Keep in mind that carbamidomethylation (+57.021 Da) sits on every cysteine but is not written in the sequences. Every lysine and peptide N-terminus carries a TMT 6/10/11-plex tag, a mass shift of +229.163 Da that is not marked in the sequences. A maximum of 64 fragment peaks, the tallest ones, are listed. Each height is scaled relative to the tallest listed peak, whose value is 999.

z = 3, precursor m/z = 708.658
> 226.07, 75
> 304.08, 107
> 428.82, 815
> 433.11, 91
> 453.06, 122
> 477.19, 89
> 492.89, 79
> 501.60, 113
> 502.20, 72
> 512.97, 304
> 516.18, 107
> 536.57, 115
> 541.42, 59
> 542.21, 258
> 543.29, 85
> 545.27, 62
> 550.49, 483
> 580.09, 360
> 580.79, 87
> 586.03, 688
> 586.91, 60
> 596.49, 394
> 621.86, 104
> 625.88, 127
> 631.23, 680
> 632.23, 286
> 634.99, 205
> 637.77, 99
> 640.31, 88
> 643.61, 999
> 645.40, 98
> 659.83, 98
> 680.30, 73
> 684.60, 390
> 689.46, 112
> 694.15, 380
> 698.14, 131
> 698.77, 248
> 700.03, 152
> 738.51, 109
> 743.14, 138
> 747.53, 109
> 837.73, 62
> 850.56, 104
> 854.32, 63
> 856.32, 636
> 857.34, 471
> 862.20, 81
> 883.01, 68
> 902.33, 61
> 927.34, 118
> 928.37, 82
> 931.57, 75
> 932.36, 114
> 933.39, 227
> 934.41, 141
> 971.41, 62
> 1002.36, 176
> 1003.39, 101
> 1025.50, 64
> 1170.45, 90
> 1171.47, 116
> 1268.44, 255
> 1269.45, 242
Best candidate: TQT[+79.9663]PPVS[+79.9663]PAPQPTEER
Certainty: likely
Could also be: T[+79.9663]QTPPVS[+79.9663]PAPQPTEER [unlikely]
Protein match: Src substrate cortactin (CTTN, Q14247)
Protein positions: 399-414
Species: Homo sapiens
Neutral mass: 2122.952 Da
Labelled peaks (first sequence): y2+ +ER at 304.08 | y3+ +E at 433.11 | y5+ +PT at 631.23 | y7+ +PQ at 856.32 | y7++ at 428.82 | y8+ +A at 927.34 | y9++ +P at 512.97 | y10++ +S[+79.9663] at 596.49 | y12++ +PV at 694.15 | y13++ +P at 743.14 | b3+ +TQT[+79.9663] at 640.31 | b6+ +PPV at 933.39 | b9+ +S[+79.9663]PA at 1268.44 | b9++ at 634.99 | b11++ +PQ at 747.53 | y4-H2O+ at 516.18 | b3-H3PO4+ at 542.21 | b7-H3PO4+ at 1002.36 | b8-H3PO4++ at 550.49 | b9-H3PO4+ at 1170.45 | b9-H3PO4++ at 586.03 | b9-H2O++ at 625.88 | b11-H3PO4++ at 698.77 | b11-H2O++ at 738.51 | b14-H3PO4++ at 862.20 | b3-H3PO4+ 13C at 543.29 | y5+ 13C at 632.23 | y8+ 13C at 928.37 | b6+ 13C at 934.41 | b7-H3PO4+ 13C at 1003.39 | b9+ 13C at 1269.45

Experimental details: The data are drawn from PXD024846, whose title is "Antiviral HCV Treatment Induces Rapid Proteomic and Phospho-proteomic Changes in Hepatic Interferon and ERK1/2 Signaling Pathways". The specimen is from Homo sapiens. Sample conditions: material: liver biopsy; clinical group: chronic hepatitis C virus infection; treatment: before and after direct-acting antiviral therapy mixed in TMT plex. The measurements were made on Orbitrap Fusion. Expect fragment mass errors of up to 0.5 m/z.